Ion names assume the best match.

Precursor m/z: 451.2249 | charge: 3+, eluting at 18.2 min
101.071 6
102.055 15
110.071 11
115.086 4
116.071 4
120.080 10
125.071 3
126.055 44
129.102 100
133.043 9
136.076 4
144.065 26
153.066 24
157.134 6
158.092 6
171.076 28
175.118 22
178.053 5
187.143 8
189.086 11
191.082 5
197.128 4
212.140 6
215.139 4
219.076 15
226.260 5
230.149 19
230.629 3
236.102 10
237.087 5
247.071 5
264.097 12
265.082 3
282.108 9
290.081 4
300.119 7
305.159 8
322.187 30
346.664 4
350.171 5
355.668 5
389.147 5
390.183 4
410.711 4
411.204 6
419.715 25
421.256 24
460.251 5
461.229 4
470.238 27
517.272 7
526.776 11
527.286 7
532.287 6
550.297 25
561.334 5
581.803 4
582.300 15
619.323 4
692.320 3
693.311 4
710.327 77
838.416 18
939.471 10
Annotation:
* 175.118 = y1 +R
* 322.187 = y2 +F
* 421.256 = y3 +V
* 550.297 = y4 +E
* 710.327 = y5 +C(+57.02)
* 355.668 = y5^2
* 838.416 = y6 +K
* 419.715 = y6^2
* 939.471 = y7 +T
* 470.238 = y7^2
* 526.776 = y8^2 +L
* 300.119 = b2 +(+42.01)-EQ
* 158.092 = y1-17
* 305.159 = y2-17
* 532.287 = y4-18
* 692.320 = y5-18
* 346.664 = y5-18^2
* 410.711 = y6-18^2
* 411.204 = y6-17^2
* 461.229 = y7-18^2
* 581.803 = y9-18^2
* 582.300 = y9-17^2
* 282.108 = b2-18
* 144.065 = a1
* 187.143 = LT-28 internal
* 197.128 = LT-18 internal
* 212.140 = TK-18 internal
* 215.139 = LT internal
* 230.149 = TK internal
* 290.081 = C(+57.02)E internal
* 389.147 = C(+57.02)EV internal
* 101.071 = imm(Q)
* 102.055 = imm(E)
* 120.080 = imm(F)
* 133.043 = imm(C(cam))
Proposed peptide: (+42.01)-EQLTKC(+57.02)EVFR
ID confidence: highly likely
Mods: acetylation on the N-terminus and carbamidomethylation on C6; Formula: C58H94N16O19S; Matched intensity: 57%; Backbone bonds with an ion: 8 of 9; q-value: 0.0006; Observed mass: 1350.653 Da; Order not fixed by the main ion series: E1-Q2

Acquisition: The sample was digested using trypsin. Source instrument: Orbitrap Exploris 480.